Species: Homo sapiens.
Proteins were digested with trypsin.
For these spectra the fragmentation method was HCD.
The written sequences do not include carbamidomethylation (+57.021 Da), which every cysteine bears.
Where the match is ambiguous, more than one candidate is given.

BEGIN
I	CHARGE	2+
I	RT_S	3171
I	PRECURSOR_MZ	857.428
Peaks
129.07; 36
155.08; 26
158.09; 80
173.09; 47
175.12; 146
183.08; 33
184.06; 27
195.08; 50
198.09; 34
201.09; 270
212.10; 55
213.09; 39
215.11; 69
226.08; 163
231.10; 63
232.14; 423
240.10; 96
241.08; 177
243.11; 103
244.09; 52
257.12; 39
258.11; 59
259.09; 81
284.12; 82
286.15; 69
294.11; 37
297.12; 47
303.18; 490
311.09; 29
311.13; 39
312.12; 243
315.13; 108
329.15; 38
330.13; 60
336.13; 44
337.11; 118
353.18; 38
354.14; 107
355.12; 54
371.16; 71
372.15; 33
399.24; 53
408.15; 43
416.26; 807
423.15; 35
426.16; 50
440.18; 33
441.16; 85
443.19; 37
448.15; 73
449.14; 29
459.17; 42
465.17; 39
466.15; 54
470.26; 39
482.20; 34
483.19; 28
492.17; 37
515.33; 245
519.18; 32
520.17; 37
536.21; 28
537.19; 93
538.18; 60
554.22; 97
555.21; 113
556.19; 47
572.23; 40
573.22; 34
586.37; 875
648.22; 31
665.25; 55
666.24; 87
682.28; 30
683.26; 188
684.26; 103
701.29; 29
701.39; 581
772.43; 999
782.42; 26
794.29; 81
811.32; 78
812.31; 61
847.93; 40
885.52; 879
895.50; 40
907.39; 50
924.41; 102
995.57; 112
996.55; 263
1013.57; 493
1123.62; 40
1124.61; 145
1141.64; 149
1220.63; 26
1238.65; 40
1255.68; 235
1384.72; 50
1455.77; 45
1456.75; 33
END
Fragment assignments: 175.12 = y1, 232.14 = y2, 303.18 = y3, 416.26 = y4, 515.33 = y5, 586.37 = y6, 701.39 = y7, 772.43 = y8, 885.52 = y9, 1013.57 = y10, 1141.64 = y11, 1255.68 = y12, 1384.72 = y13, 1455.77 = y14, 258.11 = b2, 329.15 = b3, 572.23 = b5, 158.09 = y1-NH3, 215.11 = y2-NH3, 286.15 = y3-NH3, 399.24 = y4-NH3, 995.57 = y10-H2O, 996.55 = y10-NH3, 1123.62 = y11-H2O, 1124.61 = y11-NH3, 1238.65 = y12-NH3, 240.10 = b2-H2O, 241.08 = b2-NH3, 311.13 = b3-H2O, 312.12 = b3-NH3, 440.18 = b4-H2O, 441.16 = b4-NH3, 554.22 = b5-H2O, 555.21 = b5-NH3, 682.28 = b6-H2O, 683.26 = b6-NH3, 811.32 = b7-NH3, 924.41 = b8-NH3, 847.93 = precursor-H2O++, 129.07 = int. AG, 173.09 = int. EA-CO, 183.08 = int. EA-H2O, 201.09 = int. EA, 226.08 = int. EN-H2O, 243.11 = int. NQ, 244.09 = int. EN, 257.12 = int. QQ, 297.12 = int. AEN-H2O, 315.13 = int. AEN, 330.13 = int. EAE, 354.14 = int. ENQ-H2O, 372.15 = int. ENQ, 443.19 = int. AENQ
Peptide: QEAENQQLADAVLAGR via the M+1 peak, leaning, 70%; else Q[Deamidated]EAENQQLADAVLAGR, doubtful, 20%
Protein: Polyamine-modulated factor 1 (PMF1, Q6P1K2)
Protein positions: 155-170
Organism: Homo sapiens
Measured neutral mass: 1712.841 Da (M+1 peak)